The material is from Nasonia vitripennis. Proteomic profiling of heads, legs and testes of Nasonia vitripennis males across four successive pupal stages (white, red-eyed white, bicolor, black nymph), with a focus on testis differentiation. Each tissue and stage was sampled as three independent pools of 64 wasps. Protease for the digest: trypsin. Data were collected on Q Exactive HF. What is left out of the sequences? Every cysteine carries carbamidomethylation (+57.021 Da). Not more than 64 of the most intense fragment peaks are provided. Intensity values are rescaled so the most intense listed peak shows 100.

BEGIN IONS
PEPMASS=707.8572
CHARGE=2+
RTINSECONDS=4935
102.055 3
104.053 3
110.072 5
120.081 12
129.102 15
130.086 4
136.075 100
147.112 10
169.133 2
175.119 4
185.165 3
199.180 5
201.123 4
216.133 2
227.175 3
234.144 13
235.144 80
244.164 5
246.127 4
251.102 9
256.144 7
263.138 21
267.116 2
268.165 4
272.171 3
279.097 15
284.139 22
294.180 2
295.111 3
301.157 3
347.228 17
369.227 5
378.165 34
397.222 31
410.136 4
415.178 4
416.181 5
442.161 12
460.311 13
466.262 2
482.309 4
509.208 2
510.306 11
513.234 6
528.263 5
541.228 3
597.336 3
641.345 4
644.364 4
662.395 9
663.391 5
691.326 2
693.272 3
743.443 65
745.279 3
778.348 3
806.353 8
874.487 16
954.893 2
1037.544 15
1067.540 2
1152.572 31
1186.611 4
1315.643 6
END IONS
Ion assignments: 147.112 = y1 +K, 234.144 = y2 +S, 347.228 = y3 +I, 460.311 = y4 +I, 743.443 = y6 +PW, 874.487 = y7 +M, 1037.544 = y8 +Y, 1152.572 = y9 +D, 1315.643 = y10 +Y, 263.138 = b2 +VY, 378.165 = b3 +D, 541.228 = b4 +Y, 129.102 = y1-H2O, 130.086 = y1-NH3, 216.133 = y2-H2O, 235.144 = a2, 513.234 = a4, 199.180 = internal II-CO, 201.123 = internal IS, 227.175 = internal II, 251.102 = internal YD-CO, 256.144 = internal PW-CO, 267.116 = internal YM-CO, 279.097 = internal YD, 284.139 = internal PW, 295.111 = internal YM, 397.222 = internal PWI, 410.136 = internal DYM, 415.178 = internal MPW, 442.161 = internal YDY, 510.306 = internal PWII, 528.263 = internal MPWI, 597.336 = internal PWIIS, 104.053 = imm M, 136.075 = imm Y
What it could be:
  VYDYMPWIISK (confident)
Bond coverage: 9 of 10 | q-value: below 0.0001 | Protein match: CLIP domain-containing serine protease (100114471, A0A7M6UD36) | Order not shown by the fragments: P6-W7